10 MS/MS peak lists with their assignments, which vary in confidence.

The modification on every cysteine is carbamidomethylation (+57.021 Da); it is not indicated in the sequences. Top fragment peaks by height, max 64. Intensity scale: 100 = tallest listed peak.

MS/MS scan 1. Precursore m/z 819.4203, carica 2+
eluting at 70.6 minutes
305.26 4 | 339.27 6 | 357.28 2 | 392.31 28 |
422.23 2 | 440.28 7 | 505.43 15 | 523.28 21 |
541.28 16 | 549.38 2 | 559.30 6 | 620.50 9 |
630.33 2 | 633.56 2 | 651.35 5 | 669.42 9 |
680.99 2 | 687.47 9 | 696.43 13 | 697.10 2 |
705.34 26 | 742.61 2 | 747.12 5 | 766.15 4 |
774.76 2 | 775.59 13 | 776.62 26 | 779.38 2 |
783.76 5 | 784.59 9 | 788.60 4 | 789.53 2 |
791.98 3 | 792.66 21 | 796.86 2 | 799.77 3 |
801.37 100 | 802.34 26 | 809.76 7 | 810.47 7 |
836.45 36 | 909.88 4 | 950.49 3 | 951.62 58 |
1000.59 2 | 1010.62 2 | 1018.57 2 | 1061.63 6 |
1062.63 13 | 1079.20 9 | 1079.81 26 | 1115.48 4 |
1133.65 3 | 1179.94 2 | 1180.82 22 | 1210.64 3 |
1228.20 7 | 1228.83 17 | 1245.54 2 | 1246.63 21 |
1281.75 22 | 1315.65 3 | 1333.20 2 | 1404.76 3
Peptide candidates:
  EVQTTQDPLDISASK[Label:13C(6)]: probable
Elemental formula: C62[13C]6H114N18O28
Ion assignments: b3-H2O at 339.27, b3 at 357.28, b4-H2O at 440.28, b5-H2O at 541.28, b5 at 559.30, b6-H2O at 669.42, b6 at 687.47, y13-H2O^2 at 696.43, y13^2 at 705.34, b7-H2O at 784.59, prec-H2O^2 at 810.47, y8 at 836.45, y9 at 951.62, y10-H2O at 1061.63, y10-NH3 at 1062.63, y10 at 1079.81, y11 at 1180.82, y12 at 1281.75

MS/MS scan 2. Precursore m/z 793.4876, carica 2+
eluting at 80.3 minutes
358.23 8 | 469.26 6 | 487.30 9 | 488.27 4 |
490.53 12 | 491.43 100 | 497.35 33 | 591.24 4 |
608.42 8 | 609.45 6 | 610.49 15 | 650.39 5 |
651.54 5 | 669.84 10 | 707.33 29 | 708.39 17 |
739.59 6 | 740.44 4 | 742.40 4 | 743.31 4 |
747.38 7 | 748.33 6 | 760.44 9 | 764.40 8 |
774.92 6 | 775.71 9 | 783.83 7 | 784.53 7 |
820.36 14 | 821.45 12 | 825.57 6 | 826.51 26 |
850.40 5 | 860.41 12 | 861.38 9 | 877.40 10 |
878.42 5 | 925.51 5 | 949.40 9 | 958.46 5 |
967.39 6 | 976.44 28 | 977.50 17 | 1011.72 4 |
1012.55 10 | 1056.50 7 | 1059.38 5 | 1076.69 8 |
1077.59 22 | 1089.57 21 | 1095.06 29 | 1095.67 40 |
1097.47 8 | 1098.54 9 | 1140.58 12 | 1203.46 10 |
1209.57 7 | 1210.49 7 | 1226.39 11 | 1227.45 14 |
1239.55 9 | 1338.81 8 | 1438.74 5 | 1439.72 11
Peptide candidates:
  FIILFMLVVYTII isolated at M+1: unlikely
Ion assignments: b4-H2O at 469.26, b4 at 487.30, y5-NH3 at 591.24, y5 at 608.42, y6 at 707.33, y6 M+1 at 708.39, b6-H2O at 747.38, prec-H2O^2 at 783.83, y7 at 820.36, a7 at 850.40, b7-H2O at 860.41, b9 at 1076.69, y9 at 1098.54, b10 at 1239.55

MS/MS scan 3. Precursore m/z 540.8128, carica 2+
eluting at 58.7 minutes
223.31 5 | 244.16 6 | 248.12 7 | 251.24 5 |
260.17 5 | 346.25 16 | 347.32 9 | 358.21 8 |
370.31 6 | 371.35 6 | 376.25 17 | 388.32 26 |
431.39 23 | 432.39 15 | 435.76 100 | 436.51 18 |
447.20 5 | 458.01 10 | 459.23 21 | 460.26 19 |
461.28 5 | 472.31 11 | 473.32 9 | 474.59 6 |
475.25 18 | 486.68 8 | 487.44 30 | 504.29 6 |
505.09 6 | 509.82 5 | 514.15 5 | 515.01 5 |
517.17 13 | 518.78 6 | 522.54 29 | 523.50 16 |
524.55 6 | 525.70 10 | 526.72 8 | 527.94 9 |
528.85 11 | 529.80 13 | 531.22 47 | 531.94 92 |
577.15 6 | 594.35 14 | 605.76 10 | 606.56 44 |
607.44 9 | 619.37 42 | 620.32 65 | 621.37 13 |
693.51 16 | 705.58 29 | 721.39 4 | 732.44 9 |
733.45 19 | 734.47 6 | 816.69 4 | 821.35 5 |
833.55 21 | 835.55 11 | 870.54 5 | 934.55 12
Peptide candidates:
  CSQVLVQIK[Label:13C(6)]: probable
Elemental formula: C40[13C]6H83N13O14S | Species: Saccharomyces cerevisiae
Ion assignments: b2 at 248.12, b3-H2O at 358.21, b3 at 376.25, a4 at 447.20, b4 at 475.25, prec-H2O^2 at 531.94, y5 at 606.56, y5 M+1 at 607.44, y6 at 705.58, y7-NH3 at 816.69, y7 at 833.55

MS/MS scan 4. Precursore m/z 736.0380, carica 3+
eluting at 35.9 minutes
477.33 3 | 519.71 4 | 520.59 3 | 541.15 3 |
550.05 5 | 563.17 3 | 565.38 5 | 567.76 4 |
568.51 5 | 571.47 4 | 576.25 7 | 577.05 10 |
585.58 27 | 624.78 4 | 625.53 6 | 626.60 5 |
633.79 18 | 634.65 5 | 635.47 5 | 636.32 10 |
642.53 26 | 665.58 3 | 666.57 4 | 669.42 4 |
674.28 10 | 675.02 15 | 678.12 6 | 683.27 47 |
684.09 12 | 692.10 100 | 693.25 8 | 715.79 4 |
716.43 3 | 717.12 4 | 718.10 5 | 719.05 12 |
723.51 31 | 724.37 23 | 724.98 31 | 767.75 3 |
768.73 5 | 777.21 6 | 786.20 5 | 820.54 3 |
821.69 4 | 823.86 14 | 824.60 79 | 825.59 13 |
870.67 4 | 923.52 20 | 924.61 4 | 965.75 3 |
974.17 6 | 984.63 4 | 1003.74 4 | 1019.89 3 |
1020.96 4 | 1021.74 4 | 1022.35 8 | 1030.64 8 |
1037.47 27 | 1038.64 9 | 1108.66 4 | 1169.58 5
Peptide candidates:
  ISESTHNTNNANVTSADALIK[Label:13C(6)]: confident
Elemental formula: C84[13C]6H150N28O36 | Species: Saccharomyces cerevisiae
Ion assignments: y5 at 565.38, b11^2 at 585.58, y6 at 636.32, b12^2 at 642.53, b13-H2O^2 or b13-NH3^2 at 683.27, b13^2 at 692.10, y7 at 723.51, y8 at 824.60, y8 M+1 at 825.59, y9 at 923.52, y9 M+1 at 924.61, y10 at 1037.47, y10 M+1 at 1038.64, y11 at 1108.66, b11 at 1169.58

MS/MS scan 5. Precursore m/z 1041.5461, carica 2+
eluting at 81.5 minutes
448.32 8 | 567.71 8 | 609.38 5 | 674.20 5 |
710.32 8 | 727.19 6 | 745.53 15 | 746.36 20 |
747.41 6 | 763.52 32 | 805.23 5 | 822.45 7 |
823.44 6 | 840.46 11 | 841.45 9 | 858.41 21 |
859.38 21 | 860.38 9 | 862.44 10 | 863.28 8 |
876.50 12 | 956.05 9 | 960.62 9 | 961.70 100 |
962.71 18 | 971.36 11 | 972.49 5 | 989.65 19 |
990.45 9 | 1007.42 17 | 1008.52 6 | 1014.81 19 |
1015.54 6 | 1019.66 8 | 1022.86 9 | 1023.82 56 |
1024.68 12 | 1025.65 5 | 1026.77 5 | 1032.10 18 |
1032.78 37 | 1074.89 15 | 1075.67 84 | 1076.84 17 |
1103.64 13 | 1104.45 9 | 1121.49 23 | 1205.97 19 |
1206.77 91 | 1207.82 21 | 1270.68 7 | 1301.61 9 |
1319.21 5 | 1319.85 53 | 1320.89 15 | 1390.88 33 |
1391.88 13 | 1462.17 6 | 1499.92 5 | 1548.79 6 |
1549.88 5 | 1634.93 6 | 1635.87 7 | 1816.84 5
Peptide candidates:
  QGSSSSSAAIMNPTPVLTVTK[Label:13C(6)]: confident
Elemental formula: C81[13C]6H150N24O32S | Species: Saccharomyces cerevisiae
Ion assignments: b8-H2O at 674.20, y7-H2O at 745.53, b9-NH3 at 746.36, b9-NH3 M+1 at 747.41, y7 at 763.52, b10-H2O at 858.41, b10-NH3 at 859.38, b10-NH3 M+1 at 860.38, b10 at 876.50, y9 at 961.70, y9 M+1 at 962.71, b11 at 1007.42, b11 M+1 at 1008.52, prec-H2O^2 at 1032.78, y10 at 1075.67, y10 M+1 at 1076.84, b12-H2O at 1103.64, b12-H2O M+1 at 1104.45, b12 at 1121.49, y11 at 1206.77, y11 M+1 at 1207.82, b14-H2O at 1301.61, y12 at 1319.85, y12 M+1 at 1320.89, y13 at 1390.88, y13 M+1 at 1391.88

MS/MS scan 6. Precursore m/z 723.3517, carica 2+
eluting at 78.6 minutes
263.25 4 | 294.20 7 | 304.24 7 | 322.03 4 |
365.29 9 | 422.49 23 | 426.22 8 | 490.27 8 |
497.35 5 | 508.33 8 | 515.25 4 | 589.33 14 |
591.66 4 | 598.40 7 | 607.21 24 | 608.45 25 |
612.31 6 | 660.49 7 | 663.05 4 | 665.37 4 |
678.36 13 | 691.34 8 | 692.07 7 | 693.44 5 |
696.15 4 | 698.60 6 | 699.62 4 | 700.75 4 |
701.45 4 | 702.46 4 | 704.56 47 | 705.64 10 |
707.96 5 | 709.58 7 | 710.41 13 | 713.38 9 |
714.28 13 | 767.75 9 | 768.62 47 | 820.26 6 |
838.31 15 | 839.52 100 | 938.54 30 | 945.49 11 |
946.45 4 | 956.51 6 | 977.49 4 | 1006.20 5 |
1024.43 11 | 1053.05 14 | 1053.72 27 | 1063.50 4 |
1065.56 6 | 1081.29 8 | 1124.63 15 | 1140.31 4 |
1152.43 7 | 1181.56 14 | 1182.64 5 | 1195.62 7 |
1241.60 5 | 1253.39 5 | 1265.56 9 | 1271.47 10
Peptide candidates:
  YSAADVACWGALR[Label:13C(6)]: confident
Elemental formula: C57[13C]6H94N18O19S | Species: Saccharomyces cerevisiae
Ion assignments: b3-H2O at 304.24, b3 at 322.03, y3 at 365.29, y4 at 422.49, b5-H2O at 490.27, b5 at 508.33, b6-H2O at 589.33, y11^2 at 598.40, b6 at 607.21, y5 at 608.45, b7-H2O at 660.49, b7 at 678.36, prec-H2O^2 at 714.28, y6 at 768.62, b8-H2O at 820.26, b8 at 838.31, y7 at 839.52, y8 at 938.54, b9 at 1024.43, y9 at 1053.72, b10-H2O at 1063.50, y10 at 1124.63, b11 at 1152.43, y11 at 1195.62, b12 at 1265.56

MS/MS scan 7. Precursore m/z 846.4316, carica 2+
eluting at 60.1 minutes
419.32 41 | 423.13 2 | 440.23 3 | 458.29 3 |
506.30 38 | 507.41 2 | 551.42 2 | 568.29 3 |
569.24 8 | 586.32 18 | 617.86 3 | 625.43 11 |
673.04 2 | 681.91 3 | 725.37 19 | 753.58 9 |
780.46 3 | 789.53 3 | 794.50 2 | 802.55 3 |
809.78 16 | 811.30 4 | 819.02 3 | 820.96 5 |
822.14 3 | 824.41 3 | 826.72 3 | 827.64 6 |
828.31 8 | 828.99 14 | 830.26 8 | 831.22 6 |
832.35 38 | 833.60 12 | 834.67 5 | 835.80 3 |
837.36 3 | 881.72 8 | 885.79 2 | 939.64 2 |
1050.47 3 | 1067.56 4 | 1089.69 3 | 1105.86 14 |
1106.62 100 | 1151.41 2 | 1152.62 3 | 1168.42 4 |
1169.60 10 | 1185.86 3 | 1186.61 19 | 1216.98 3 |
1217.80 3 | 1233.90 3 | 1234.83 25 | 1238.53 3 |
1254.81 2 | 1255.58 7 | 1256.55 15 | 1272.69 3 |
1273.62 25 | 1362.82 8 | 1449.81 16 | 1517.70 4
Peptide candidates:
  NQSQQPQQQLSPFR[Label:13C(6)]: confident
Elemental formula: C65[13C]6H112N24O24 | Species: Saccharomyces cerevisiae
Ion assignments: b4-H2O at 440.23, b4 at 458.29, b5-H2O at 568.29, b5-NH3 at 569.24, b5 at 586.32, y10^2 at 617.86, y5 at 625.43, y11^2 at 681.91, y12^2 at 725.37, y6 at 753.58, y13^2 at 789.53, b7-NH3 at 794.50, b7 at 811.30, b8 at 939.64, b9-NH3 at 1050.47, b9 at 1067.56, y9-NH3 at 1089.69, y9 at 1106.62, a10 at 1152.62, y10-NH3 at 1217.80, y10 at 1234.83, y11 at 1362.82, y12 at 1449.81

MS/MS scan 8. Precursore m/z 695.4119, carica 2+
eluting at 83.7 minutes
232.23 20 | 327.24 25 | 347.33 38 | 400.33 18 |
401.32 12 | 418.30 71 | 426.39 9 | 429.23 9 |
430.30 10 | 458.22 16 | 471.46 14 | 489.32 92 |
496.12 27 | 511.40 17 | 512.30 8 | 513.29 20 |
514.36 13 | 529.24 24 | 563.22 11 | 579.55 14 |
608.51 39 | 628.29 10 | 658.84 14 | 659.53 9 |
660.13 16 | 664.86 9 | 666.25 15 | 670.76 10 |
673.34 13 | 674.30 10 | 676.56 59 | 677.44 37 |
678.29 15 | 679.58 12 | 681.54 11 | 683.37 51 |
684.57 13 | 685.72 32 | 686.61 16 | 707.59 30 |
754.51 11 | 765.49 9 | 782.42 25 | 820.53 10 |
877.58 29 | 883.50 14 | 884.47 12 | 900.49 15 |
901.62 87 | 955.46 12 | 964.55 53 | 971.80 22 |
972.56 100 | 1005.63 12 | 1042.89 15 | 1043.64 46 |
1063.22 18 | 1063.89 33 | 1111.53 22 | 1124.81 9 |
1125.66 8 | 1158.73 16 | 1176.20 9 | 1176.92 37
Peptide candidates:
  NVIVSGIVLAADGR[Label:13C(6)]: confident
Elemental formula: C54[13C]6H106N18O19 | Species: Saccharomyces cerevisiae
Ion assignments: b3 at 327.24, b4 at 426.39, b5 at 513.29, y6 at 608.51, b7 at 683.37, b7 M+1 at 684.57, y7 at 707.59, b8-NH3 at 765.49, b8 at 782.42, y8 at 820.53, y9 at 877.58, y10 at 964.55, y11 at 1063.89, y12-H2O at 1158.73, y12 at 1176.92

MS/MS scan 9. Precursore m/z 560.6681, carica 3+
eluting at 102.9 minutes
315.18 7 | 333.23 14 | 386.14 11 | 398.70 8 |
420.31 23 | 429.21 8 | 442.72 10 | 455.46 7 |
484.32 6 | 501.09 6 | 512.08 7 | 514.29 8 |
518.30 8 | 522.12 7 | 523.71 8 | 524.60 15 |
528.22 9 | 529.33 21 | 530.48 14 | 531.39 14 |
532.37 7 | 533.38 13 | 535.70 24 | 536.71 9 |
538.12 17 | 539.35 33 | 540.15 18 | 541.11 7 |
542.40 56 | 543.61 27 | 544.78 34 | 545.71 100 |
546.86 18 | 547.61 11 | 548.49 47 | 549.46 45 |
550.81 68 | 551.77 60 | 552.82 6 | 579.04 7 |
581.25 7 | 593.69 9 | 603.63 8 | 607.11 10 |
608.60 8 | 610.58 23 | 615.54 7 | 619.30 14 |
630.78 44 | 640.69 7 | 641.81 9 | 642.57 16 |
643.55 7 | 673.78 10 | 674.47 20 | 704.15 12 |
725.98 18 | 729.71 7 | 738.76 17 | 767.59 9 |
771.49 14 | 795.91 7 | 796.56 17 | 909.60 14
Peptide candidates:
  GGK[Label:13C(6)]PAQLIIWALSEGK[Label:13C(6)]: possible
Ion assignments: y8^2 at 455.46, y9^2 at 512.08, y5 at 539.35, y6 at 610.58, b8 at 771.49, y7 at 796.56, y8 at 909.60

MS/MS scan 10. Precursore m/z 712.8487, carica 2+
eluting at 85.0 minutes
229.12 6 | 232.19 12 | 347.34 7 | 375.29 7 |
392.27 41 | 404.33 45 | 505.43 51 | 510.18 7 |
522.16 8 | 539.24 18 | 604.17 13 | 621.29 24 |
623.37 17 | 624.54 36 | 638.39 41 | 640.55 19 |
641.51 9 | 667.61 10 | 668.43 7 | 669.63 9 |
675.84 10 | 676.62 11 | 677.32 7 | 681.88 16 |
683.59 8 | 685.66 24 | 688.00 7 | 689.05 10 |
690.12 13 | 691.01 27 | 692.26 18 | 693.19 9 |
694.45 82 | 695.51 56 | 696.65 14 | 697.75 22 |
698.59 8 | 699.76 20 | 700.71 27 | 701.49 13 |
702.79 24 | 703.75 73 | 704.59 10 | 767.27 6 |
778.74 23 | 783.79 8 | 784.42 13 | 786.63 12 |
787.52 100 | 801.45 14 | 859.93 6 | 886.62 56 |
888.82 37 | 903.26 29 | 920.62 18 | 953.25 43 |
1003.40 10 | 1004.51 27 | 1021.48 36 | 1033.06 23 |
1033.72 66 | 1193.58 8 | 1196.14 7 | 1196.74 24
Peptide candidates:
  NNYFVYLTGDGR[Label:13C(6)]: probable
Elemental formula: C58[13C]6H91N17O20 | Species: Saccharomyces cerevisiae
Ion assignments: b2 at 229.12, b3-NH3 at 375.29, b3 at 392.27, b4-NH3 at 522.16, b4 at 539.24, b5-NH3 at 621.29, y6 at 624.54, b5 at 638.39, prec-H2O^2 at 703.75, b6-NH3 at 784.42, y7 at 787.52, b6 at 801.45, y8 at 886.62, y9 at 1033.72, y10 at 1196.74

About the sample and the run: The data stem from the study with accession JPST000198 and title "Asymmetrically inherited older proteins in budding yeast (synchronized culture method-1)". The sample was sourced from Saccharomyces cerevisiae. Peptides were produced with trypsin as the protease. Mass spectrometer used: LTQ Orbitrap. The fragment scans are low resolution (about ±0.5 m/z).